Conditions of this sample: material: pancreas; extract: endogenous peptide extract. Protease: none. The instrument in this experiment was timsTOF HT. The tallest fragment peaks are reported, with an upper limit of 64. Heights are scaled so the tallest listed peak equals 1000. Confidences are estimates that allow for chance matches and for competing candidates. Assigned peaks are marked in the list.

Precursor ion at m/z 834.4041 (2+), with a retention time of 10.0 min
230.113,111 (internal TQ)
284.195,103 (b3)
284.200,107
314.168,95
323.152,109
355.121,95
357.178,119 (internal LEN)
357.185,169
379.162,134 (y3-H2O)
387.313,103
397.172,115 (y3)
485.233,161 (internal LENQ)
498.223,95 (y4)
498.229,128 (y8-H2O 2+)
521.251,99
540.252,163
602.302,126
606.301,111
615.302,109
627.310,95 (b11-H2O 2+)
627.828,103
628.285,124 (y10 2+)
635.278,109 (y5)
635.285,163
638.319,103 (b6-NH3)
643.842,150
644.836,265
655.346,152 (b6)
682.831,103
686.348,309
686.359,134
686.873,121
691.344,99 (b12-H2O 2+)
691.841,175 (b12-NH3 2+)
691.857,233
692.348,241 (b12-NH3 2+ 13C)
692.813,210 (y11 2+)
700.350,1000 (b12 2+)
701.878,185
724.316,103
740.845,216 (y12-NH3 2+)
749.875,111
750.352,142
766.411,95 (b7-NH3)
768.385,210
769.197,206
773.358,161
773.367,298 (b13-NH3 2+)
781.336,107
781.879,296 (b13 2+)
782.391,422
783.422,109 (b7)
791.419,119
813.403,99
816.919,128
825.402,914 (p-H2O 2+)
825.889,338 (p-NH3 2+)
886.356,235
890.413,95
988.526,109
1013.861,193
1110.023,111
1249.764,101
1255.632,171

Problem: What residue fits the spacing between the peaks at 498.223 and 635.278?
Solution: Delta = 137.055; match: histidine (H) (residue mass 137.059).

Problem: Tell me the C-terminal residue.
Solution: Residue: serine (S).

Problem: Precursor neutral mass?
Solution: The neutral mass is 1666.794 Da, from (m/z − 1.00728) × 2.

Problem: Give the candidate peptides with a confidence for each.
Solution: AVLENQKYSHTQYS
Match confidence: 99%

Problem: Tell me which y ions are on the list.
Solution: y3, y4, y5, y10 and y11.

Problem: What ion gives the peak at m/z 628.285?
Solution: At m/z 628.285: y10 2+, corresponding to the last 10 residues (NQKYSHTQYS), charge 2+.

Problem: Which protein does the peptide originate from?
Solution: Protein CDV3 (Cdv3, Q4VAA2), residues 268 to 281.

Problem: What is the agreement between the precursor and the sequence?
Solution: Calculated m/z 834.4048 implies an error of -0.9 ppm.